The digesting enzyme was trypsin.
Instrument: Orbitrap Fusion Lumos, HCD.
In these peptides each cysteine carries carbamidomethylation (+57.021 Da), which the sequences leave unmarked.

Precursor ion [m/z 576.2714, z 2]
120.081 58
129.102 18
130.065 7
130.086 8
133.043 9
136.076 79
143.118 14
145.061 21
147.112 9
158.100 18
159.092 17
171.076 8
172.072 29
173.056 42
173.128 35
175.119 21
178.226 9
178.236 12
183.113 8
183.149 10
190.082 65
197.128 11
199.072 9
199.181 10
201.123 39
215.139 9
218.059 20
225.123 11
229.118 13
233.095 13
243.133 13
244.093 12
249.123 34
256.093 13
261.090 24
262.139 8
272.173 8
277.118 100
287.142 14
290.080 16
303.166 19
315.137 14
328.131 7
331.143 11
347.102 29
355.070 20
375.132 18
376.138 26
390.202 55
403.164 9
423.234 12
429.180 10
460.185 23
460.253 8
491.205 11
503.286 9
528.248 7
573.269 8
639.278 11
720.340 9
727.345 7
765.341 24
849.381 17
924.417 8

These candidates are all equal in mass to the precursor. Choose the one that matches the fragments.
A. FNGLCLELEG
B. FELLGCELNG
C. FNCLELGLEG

Candidate B. The b and y ion matches total 0 for A, 7 for B and 0 for C.

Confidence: firm
Fragment annotation: immonium F at 120.08, immonium C(cam) at 133.04, y2-H2O at 172.07, y2-NH3 at 173.06, y2 at 190.08, a2 at 249.12, b2 at 277.12, y3 at 303.17, internal LGC at 331.14, internal GCE at 347.10, b3 at 390.20, internal CEL at 403.16, internal LGCE at 460.19, b4 at 503.29, b6 at 720.34, b7 at 849.38